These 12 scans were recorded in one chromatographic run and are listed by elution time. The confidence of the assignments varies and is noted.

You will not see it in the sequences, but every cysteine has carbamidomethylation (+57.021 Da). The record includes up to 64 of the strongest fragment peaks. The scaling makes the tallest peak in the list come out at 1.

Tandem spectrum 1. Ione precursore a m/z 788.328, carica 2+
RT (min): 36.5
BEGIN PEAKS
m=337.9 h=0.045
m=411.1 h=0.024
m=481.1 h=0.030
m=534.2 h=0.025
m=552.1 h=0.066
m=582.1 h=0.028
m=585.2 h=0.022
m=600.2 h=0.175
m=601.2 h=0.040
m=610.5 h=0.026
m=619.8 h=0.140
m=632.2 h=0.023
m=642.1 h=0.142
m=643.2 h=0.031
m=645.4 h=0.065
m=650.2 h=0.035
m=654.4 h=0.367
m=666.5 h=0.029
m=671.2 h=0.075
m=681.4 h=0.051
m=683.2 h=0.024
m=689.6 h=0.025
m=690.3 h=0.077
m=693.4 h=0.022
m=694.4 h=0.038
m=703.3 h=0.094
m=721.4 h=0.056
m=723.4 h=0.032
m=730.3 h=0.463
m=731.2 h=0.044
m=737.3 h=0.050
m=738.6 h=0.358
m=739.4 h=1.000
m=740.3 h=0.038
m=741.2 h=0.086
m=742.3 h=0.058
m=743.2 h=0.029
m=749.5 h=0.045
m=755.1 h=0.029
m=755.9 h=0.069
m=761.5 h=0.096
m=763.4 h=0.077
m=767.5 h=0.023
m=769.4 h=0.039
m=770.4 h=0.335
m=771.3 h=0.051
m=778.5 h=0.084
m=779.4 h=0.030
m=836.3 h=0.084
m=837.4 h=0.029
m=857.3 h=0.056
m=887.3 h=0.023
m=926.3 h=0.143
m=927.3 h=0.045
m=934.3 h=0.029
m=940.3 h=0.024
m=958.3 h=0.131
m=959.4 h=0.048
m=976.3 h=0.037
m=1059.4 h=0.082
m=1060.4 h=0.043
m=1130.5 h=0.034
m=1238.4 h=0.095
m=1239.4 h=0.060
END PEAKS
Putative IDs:
1. VAS(ph)PSQGQVGSSS(ph)PK, probability 90%
Chemical formula: C58H100N18O29P2
From protein: Plakophilin-4 (Pkp4, Q68FH0)
Measured neutral mass: 1574.641 Da
Ion assignments:
411.1: y3
585.2: y5
642.1: y6
741.2: y7
926.3: y9
1238.4: y12
619.8: y12 2+
703.3: y13 2+
337.9: b3
650.2: b6
934.3: b9
481.1: y4-NH3
654.4: y13-H3PO4 2+
552.1: b6-H3PO4
632.2: b6-H2O
737.3: b8-H3PO4
836.3: b9-H3PO4
739.4: precursor-H3PO4 2+
837.4: b9-H3PO4 iso1
927.3: y9 iso1
1239.4: y12 iso1

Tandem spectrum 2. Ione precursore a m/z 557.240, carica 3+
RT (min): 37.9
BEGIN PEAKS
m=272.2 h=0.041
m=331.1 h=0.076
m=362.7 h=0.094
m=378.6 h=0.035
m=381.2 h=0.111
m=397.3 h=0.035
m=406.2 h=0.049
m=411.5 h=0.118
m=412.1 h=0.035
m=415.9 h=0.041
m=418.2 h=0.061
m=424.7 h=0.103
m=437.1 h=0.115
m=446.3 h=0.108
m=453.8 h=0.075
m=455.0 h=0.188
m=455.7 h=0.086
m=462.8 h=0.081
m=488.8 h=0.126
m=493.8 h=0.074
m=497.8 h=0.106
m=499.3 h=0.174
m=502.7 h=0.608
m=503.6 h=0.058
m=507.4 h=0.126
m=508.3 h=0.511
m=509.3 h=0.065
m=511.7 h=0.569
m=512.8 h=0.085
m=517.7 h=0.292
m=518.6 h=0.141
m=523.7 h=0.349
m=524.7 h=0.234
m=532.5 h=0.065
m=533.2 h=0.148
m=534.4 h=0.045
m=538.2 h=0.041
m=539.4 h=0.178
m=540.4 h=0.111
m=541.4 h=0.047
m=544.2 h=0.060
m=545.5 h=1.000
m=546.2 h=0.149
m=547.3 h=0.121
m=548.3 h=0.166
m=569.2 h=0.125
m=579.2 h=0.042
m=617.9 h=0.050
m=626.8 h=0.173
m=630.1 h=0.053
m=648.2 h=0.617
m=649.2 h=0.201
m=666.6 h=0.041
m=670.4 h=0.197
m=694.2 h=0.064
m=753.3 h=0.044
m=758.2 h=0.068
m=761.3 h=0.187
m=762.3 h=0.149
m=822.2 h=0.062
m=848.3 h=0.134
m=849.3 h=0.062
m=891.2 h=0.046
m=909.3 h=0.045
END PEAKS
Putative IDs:
1. RS(ph)PSADQSLDDSPSK, probability 85%
2. RSPS(ph)ADQSLDDSPSK, probability 15%
Chemical formula: C63H105N20O31P
From protein: Potassium voltage-gated channel subfamily KQT member 2 (Kcnq2, Q9Z351)
Measured neutral mass: 1668.698 Da
Ion assignments (best match):
331.1: y3
418.2: y4
533.2: y5
648.2: y6
761.3: y7
381.2: y7 2+
848.3: y8
424.7: y8 2+
488.8: y9 2+
546.2: y10 2+
508.3: b4
579.2: b5
694.2: b6
822.2: b7
411.5: b7 2+
909.3: b8
455.0: b8 2+
511.7: b9 2+
569.2: b10 2+
626.8: b11 2+
670.4: b12 2+
362.7: b7-H3PO4 2+
406.2: b8-H3PO4 2+
446.3: b8-H2O 2+
462.8: b9-H3PO4 2+
502.7: b9-H2O 2+
509.3: b4 iso1
534.4: y5 iso1
649.2: y6 iso1
849.3: y8 iso1

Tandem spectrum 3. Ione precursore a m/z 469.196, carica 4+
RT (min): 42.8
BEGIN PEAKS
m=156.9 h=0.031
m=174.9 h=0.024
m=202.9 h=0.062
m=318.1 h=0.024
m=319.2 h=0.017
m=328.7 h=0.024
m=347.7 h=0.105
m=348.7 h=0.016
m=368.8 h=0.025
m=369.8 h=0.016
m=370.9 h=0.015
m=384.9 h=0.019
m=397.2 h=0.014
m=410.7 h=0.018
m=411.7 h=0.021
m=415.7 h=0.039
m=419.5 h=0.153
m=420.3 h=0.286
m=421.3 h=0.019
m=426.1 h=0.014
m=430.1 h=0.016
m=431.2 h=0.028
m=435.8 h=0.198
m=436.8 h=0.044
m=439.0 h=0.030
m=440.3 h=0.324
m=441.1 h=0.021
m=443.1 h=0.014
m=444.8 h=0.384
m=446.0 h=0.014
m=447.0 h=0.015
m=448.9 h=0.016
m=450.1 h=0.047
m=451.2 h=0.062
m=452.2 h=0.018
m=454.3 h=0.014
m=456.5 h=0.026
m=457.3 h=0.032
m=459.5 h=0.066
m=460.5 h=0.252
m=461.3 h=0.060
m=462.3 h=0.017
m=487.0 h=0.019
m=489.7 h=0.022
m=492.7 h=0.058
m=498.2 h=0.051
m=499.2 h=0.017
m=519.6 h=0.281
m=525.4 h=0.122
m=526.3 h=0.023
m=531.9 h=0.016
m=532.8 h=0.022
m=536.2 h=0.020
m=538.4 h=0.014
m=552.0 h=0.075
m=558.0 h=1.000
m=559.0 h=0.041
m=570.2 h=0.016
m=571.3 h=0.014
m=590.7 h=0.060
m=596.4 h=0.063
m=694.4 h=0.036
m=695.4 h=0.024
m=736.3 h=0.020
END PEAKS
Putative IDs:
1. SDDS(ph)KSSS(ph)PEPVTHLK, probability 35%
2. SDDSKS(ph)SS(ph)PEPVTHLK, probability 20%
3. SDDS(ph)KSS(ph)SPEPVTHLK, probability 10%
4. SDDSKSS(ph)S(ph)PEPVTHLK, probability 10%
Measured neutral mass: 1872.755 Da
Ion assignments (best match):
498.2: y4
694.4: y6
347.7: y6 2+
460.5: y8 2+
519.6: y13 3+
558.0: y14 3+
202.9: b2
318.1: b3
174.9: a2
444.8: precursor-H3PO4 4+
499.2: y4 iso1

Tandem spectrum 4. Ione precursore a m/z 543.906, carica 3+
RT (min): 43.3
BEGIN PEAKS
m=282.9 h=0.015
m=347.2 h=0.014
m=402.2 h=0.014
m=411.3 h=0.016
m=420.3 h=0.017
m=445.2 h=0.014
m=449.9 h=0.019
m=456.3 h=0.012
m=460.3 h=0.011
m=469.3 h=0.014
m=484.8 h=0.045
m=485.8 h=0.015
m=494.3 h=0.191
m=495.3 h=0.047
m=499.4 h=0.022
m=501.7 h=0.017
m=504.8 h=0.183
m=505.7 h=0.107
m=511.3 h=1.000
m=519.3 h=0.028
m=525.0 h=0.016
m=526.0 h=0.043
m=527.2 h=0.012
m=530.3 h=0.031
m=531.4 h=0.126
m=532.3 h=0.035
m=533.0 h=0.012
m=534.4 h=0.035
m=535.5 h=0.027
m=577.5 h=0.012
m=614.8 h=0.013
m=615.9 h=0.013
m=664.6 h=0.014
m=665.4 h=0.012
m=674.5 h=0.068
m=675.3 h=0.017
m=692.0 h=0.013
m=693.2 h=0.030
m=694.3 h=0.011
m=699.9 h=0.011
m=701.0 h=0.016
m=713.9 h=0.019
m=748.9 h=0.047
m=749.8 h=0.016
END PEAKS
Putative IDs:
1. DS(ph)PGRESQYQNLR, probability 99%
Chemical formula: C63H101N22O27P
From protein: IQ motif and SEC7 domain-containing protein 2 (Iqsec2, Q5DU25)
Measured neutral mass: 1628.696 Da
Ion assignments:
530.3: y4
693.2: y5
519.3: y8 2+
674.5: y11 2+
748.9: y12-H2O 2+
511.3: precursor-H3PO4 3+
694.3: y5 iso1

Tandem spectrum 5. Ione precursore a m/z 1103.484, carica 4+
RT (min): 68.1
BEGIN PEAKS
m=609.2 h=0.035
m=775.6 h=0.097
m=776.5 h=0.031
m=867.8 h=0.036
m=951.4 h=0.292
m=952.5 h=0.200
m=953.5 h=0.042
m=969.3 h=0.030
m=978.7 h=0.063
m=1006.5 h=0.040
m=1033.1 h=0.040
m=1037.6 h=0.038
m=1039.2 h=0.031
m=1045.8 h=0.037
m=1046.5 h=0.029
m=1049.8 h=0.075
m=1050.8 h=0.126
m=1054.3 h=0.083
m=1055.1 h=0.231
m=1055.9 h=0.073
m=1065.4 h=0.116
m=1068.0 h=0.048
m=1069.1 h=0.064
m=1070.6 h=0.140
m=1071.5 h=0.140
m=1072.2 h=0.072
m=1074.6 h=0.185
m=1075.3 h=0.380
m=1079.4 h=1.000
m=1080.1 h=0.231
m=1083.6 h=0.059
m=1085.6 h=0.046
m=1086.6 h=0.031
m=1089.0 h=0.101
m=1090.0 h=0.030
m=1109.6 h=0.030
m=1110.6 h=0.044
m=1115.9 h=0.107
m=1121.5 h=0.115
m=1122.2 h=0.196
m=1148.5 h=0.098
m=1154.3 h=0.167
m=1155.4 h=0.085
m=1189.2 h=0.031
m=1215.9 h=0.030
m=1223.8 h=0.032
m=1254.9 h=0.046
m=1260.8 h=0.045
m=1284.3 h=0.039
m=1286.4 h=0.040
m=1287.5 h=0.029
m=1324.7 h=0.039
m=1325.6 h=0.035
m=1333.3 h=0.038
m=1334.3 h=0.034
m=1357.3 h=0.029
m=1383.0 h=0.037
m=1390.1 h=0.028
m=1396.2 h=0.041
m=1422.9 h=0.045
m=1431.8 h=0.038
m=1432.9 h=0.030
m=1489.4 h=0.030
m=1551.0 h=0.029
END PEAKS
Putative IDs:
1. KDVPLGPEDPKEEDGSFDYSDEDNKPLQGS(ph)QTS(ph)LDGTIK, probability 15%
2. KDVPLGPEDPKEEDGS(ph)FDYSDEDNKPLQGSQTS(ph)LDGTIK, probability 10%
3. KDVPLGPEDPKEEDGSFDYSDEDNKPLQGS(ph)QTSLDGT(ph)IK, probability 10%
4. KDVPLGPEDPKEEDGSFDYS(ph)DEDNKPLQGSQTS(ph)LDGTIK, probability 5%
Measured neutral mass: 4409.907 Da
Ion assignments (best match):
1431.8: y25 2+
1122.2: y29 3+
1154.3: y30 3+
951.4: b9
775.6: b14 2+
1054.3: y19-H3PO4 2+
1079.4: precursor-H3PO4 4+
952.5: b9 iso1

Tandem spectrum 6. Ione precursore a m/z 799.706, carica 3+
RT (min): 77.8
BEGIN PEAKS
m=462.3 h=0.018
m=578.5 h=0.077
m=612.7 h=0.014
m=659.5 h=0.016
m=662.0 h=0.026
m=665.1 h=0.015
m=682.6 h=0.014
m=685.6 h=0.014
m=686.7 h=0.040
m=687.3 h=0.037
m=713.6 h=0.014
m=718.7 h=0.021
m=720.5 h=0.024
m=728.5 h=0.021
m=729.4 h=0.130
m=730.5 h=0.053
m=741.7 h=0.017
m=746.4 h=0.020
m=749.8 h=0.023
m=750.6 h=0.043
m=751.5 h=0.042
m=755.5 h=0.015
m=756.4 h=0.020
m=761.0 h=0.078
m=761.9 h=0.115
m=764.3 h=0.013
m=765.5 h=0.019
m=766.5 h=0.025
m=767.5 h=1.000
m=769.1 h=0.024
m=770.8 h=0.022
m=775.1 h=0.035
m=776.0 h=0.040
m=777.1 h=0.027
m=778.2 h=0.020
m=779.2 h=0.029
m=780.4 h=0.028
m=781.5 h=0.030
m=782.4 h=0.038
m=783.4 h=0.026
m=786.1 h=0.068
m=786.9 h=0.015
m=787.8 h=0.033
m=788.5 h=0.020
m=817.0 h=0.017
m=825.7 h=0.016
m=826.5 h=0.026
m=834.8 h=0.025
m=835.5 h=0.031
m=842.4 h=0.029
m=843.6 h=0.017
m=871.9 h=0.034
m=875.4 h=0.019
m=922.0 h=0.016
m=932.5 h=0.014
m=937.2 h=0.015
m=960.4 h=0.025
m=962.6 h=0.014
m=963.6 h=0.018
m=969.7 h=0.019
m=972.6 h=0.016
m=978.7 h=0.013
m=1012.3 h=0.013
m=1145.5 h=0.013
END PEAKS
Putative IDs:
1. AEHICTYSLS(ph)PSELPVASVEK, probability 90%
Chemical formula: C101H162N25O38PS
From protein: Reticulon-3 (Rtn3, Q9ES97)
Measured neutral mass: 2396.096 Da
Ion assignments:
729.4: y7
842.4: y8
578.5: y11 2+
761.9: y14 2+
786.1: b14-H3PO4 2+
767.5: precursor-H3PO4 3+
730.5: y7 iso1
843.6: y8 iso1

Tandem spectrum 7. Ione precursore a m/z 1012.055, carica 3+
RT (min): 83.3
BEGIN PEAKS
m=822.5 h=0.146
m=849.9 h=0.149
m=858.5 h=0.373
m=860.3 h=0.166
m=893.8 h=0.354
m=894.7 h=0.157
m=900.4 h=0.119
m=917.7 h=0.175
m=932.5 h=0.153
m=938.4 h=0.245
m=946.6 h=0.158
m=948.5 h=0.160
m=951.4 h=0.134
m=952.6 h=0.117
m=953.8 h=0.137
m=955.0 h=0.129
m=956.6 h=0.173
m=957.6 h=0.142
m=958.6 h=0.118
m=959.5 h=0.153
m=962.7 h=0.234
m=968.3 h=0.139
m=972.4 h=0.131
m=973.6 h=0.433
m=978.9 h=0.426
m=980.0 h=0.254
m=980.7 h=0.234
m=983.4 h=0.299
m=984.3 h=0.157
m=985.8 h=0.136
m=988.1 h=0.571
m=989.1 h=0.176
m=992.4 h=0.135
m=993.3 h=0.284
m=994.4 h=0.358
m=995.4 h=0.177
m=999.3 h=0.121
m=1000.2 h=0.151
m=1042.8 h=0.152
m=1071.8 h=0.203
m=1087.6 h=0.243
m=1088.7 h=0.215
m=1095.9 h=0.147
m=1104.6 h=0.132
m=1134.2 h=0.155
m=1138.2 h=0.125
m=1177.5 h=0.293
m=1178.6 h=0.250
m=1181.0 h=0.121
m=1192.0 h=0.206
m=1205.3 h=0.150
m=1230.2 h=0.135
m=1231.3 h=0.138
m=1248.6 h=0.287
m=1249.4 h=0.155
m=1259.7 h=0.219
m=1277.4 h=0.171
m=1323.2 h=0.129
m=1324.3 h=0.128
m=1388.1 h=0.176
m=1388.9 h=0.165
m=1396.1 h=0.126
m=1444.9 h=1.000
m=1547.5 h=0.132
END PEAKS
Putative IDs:
1. YTFDFS(ph)EEEDDDAAAADDSNDLEELK, probability 45%
2. YT(ph)FDFSEEEDDDAAAADDSNDLEELK, probability 15%
Measured neutral mass: 3033.143 Da
Ion assignments (best match):
860.3: y7
1177.5: y10
1248.6: y11
1181.0: y21 2+
858.5: b14 2+
893.8: b15 2+
1388.1: b24 2+
1444.9: b25 2+
1095.9: b20-H3PO4 2+
1178.6: y10 iso1
1249.4: y11 iso1

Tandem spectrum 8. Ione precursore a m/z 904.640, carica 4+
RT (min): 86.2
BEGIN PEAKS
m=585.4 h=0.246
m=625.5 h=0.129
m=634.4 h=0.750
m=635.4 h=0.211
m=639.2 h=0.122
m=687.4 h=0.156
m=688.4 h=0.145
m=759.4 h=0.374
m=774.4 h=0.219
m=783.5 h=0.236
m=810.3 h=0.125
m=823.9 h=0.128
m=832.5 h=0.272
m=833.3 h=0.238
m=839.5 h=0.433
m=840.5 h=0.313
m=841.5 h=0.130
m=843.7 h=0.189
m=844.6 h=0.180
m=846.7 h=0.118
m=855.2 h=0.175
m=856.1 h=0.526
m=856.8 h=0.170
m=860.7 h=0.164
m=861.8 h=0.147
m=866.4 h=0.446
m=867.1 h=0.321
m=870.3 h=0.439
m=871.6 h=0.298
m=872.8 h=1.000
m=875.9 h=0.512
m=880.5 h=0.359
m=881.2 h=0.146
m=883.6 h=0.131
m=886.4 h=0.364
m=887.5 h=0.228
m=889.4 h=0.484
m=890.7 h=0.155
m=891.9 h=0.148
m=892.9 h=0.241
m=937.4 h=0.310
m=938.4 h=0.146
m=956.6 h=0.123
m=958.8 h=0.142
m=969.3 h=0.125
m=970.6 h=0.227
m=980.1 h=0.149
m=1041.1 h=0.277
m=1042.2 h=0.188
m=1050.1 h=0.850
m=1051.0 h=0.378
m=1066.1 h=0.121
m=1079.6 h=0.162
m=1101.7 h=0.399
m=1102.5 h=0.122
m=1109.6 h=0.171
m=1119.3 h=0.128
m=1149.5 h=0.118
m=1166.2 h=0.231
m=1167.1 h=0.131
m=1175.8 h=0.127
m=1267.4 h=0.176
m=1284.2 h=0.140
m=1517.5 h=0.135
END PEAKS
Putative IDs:
1. LIPLDEECAMDETPYVETLEPGGSGGS(ph)PDGAGGSK, probability 65%
2. LIPLDEECAMDETPYVETLEPGGS(ph)GGSPDGAGGSK, probability 20%
From protein: Serine/threonine-protein phosphatase 1 regulatory subunit 10 (Ppp1r10, Q80W00)
Measured neutral mass: 3614.531 Da
Ion assignments (best match):
855.2: y9
969.3: y11
1267.4: y15
634.4: y15 2+
870.3: y19 2+
1050.1: y22 2+
810.3: b7
970.6: b8
1517.5: b13
1101.7: b19-H2O 2+
1166.2: b20-H2O 2+
880.5: precursor-H3PO4 4+

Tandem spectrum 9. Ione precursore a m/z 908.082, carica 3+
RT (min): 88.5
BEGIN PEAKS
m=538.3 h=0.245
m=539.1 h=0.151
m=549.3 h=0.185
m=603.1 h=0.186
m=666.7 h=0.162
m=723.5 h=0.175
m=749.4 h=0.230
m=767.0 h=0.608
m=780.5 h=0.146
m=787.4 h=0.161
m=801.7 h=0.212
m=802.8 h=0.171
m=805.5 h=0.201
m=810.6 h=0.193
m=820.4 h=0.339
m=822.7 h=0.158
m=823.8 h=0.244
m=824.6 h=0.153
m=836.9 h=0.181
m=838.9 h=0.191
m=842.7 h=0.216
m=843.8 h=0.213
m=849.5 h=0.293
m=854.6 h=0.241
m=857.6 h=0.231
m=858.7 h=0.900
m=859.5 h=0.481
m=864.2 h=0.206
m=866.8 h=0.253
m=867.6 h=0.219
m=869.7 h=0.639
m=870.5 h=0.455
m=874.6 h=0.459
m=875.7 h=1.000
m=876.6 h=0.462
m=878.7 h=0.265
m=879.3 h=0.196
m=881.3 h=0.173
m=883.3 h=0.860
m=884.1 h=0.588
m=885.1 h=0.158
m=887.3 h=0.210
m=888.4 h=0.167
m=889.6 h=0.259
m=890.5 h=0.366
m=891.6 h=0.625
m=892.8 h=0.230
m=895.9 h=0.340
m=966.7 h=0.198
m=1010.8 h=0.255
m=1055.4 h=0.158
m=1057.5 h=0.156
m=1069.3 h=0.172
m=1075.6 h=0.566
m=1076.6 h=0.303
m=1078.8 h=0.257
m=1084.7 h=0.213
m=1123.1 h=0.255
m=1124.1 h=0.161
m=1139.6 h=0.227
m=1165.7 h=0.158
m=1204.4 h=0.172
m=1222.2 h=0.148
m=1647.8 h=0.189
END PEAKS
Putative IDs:
1. SQMEFS(ph)ISSLSIQEPSAATVTSDAR, probability 35%
2. S(ph)QMEFSISSLSIQEPSAATVTSDAR, probability 30%
3. SQMEFSIS(ph)SLSIQEPSAATVTSDAR, probability 20%
4. SQMEFSISS(ph)LSIQEPSAATVTSDAR, probability 10%
From protein: Uncharacterized protein C1orf198 homolog (Q8C3W1)
Measured neutral mass: 2721.224 Da
Ion assignments (best match):
549.3: y5
749.4: y7
820.4: y8
891.6: y9
1075.6: y11
1204.4: y12
603.1: y12 2+
723.5: y14 2+
767.0: y15 2+
1647.8: b14
1057.5: y11-H2O
1139.6: y22-H3PO4 2+
805.5: b7-H3PO4
864.2: b15-H2O 2+
823.8: y16 2+ or b15-H3PO4 2+
875.7: precursor-H3PO4 3+
1076.6: y11 iso1

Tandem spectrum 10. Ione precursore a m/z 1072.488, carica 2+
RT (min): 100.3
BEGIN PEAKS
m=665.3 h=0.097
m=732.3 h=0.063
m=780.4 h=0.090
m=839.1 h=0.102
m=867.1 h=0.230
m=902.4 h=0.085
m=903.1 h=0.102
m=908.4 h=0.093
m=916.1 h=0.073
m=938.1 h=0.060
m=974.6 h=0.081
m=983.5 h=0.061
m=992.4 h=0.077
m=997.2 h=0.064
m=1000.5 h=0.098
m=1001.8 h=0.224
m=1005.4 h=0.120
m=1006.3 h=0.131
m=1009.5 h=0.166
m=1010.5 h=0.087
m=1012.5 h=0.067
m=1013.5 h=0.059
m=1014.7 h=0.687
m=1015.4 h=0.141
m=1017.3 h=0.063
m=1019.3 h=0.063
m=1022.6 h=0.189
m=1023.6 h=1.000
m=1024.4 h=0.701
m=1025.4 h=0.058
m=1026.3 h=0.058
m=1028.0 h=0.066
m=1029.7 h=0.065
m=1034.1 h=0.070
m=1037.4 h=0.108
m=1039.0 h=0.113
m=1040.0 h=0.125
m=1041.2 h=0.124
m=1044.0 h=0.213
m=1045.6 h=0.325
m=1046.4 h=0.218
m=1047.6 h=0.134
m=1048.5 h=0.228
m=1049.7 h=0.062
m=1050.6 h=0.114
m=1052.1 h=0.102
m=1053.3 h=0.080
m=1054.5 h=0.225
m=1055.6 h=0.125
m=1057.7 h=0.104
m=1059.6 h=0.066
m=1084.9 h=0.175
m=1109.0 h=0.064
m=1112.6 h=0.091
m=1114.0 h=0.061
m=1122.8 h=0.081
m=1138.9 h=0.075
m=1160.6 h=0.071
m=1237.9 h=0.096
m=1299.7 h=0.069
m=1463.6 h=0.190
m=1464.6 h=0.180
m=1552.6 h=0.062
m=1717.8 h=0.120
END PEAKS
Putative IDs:
1. ELALSS(ph)PEDLTQDFEELK, probability 65%
2. ELALS(ph)SPEDLTQDFEELK, probability 35%
From protein: Microtubule-associated protein 1A (Map1a, Q9QYR6)
Measured neutral mass: 2142.961 Da
Ion assignments (best match):
665.3: y5
780.4: y6
908.4: y7
1009.5: y8
1122.8: y9
1237.9: y10
1463.6: y12
732.3: y12 2+
1717.8: y14
916.1: y15 2+
1022.6: b9
992.4: y8-NH3
867.1: y15-H3PO4 2+
1037.4: b10-H3PO4
1023.6: precursor-H3PO4 2+
1010.5: y8 iso1
1464.6: y12 iso1

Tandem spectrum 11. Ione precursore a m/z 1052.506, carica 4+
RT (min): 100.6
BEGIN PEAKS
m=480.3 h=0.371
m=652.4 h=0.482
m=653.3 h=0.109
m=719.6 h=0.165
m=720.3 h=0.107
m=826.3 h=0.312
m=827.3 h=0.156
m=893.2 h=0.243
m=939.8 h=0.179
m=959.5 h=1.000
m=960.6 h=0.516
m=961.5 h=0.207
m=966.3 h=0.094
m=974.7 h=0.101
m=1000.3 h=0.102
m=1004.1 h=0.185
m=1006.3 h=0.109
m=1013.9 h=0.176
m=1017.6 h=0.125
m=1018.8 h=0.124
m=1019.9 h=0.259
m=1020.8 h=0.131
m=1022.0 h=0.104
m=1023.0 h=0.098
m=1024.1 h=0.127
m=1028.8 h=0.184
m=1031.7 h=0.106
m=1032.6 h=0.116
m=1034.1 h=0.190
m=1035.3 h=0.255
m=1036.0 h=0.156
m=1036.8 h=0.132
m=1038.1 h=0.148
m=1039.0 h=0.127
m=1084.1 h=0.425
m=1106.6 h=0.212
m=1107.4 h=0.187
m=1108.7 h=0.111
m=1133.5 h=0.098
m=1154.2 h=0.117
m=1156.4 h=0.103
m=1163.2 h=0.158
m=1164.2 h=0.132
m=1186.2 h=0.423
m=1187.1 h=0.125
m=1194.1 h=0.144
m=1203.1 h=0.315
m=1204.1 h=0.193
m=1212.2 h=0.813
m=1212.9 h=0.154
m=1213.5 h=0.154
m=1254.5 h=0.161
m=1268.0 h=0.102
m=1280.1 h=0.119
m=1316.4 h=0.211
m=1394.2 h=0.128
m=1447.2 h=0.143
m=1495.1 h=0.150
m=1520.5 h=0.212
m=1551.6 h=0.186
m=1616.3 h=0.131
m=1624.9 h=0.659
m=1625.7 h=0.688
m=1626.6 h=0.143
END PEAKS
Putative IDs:
1. SQQQKPEEEAVSSSQS(ph)PTATEIPGPLGSGLM(ox)PPLPFFNK, probability 50%
2. SQQQKPEEEAVSS(ph)SQSPTATEIPGPLGSGLM(ox)PPLPFFNK, probability 10%
3. SQQQKPEEEAVSSS(ph)QSPTATEIPGPLGSGLM(ox)PPLPFFNK, probability 10%
4. SQQQKPEEEAVSSSQSPTAT(ph)EIPGPLGSGLM(ox)PPLPFFNK, probability 5%
Measured neutral mass: 4205.995 Da
Ion assignments (best match):
652.4: y5
959.5: y8
480.3: y8 2+
1106.6: y9
1013.9: y19 2+
826.3: b7
1254.5: b11
1212.2: b22 2+
1394.2: b26 2+
1495.1: b29 2+
1551.6: b30 2+
1624.9: b31 2+
1163.2: b22-H3PO4 2+
1203.1: b22-H2O 2+
1280.1: b24-H2O 2+
653.3: y5 iso1
827.3: b7 iso1
960.6: y8 iso1
1107.4: y9 iso1

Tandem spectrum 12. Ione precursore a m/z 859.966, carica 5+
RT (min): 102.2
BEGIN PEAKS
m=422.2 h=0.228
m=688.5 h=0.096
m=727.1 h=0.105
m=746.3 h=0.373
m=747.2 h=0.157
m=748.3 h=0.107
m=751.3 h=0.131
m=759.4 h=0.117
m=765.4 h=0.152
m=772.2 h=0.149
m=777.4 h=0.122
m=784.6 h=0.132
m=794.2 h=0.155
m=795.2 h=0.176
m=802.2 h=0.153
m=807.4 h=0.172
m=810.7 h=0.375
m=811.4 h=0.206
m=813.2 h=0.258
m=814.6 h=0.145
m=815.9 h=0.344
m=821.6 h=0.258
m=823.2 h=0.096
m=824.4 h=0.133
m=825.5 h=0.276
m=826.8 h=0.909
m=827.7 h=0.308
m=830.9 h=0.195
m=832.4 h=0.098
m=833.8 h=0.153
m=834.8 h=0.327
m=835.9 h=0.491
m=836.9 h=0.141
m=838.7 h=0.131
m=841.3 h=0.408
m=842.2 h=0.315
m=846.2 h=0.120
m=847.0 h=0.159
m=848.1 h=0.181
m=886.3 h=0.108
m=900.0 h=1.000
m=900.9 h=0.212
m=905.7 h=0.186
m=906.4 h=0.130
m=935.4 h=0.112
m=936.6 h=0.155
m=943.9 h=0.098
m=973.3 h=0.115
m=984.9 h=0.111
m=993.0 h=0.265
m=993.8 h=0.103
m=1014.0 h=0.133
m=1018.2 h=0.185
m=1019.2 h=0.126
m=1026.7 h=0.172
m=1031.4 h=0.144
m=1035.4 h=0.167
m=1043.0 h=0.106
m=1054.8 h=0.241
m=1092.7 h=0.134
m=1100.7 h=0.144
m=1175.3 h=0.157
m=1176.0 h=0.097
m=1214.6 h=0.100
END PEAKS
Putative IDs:
1. LIPLLEQPVTEDDS(ph)EEEFFDAPCS(ph)PLEECPQVSCR, probability 45%
2. LIPLLEQPVT(ph)EDDSEEEFFDAPCS(ph)PLEECPQVSCR, probability 40%
From protein: Intermembrane lipid transfer protein VPS13A (Vps13a, Q5H8C4)
Measured neutral mass: 4294.794 Da
Ion assignments (best match):
422.2: y3
746.3: y6
906.4: y7
1035.4: y8
900.0: y14 2+
993.0: y16 2+
807.4: b7
815.9: b14 2+
747.2: y6 iso1

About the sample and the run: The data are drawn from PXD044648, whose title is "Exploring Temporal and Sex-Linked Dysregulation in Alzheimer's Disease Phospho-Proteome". The sample originates from Mus musculus. Hippocampus lysed in 2% SDS with protease/phosphatase inhibitors, FASP digestion with LysC/trypsin, C18 desalting, TiO2 phosphopeptide enrichment; 300 ng injected, randomized; NanoAcquity UPLC with Orbitrap Elite LC-MS/MS. Sample details: material: hippocampus; time: 9 months of age; extract: TiO2-enriched phosphopeptides. Digestion was done with trypsin. Spectra were acquired by CID fragmentation; the instrument was LTQ Orbitrap Elite. Fragment tolerance: 0.5 m/z.